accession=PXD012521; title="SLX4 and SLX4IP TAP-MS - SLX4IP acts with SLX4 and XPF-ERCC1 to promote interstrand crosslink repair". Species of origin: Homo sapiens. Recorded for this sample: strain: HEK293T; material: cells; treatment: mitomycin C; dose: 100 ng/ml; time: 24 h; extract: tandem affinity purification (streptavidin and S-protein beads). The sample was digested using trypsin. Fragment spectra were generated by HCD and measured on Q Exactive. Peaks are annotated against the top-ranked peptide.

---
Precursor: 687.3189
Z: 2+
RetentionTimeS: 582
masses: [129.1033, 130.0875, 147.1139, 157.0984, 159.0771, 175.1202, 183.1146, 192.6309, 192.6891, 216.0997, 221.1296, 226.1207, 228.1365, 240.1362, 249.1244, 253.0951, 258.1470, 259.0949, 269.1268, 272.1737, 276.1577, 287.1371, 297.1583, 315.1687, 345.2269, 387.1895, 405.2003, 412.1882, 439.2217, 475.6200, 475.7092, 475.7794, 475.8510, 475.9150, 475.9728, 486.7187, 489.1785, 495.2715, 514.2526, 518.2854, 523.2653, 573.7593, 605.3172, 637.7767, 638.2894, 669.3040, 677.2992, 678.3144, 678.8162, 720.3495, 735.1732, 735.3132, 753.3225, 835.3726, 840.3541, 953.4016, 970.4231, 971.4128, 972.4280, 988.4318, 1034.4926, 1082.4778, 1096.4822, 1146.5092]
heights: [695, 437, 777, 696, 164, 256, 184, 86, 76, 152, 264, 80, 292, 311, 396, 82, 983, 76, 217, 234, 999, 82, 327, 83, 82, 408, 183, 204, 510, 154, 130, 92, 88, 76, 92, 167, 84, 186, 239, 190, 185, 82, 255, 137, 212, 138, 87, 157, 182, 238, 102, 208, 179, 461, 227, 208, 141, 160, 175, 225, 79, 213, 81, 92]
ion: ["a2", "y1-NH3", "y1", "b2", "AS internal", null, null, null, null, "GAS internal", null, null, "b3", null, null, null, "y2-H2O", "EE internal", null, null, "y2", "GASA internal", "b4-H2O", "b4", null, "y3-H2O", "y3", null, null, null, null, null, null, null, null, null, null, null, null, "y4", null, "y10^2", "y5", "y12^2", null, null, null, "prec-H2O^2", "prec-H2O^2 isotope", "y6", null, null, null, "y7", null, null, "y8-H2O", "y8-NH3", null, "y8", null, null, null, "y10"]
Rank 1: VGASAH(+15.99)DDSLEEK - fair, 70% / another sequence or form - speculative, 30%
Precursor neutral mass: 1372.623 Da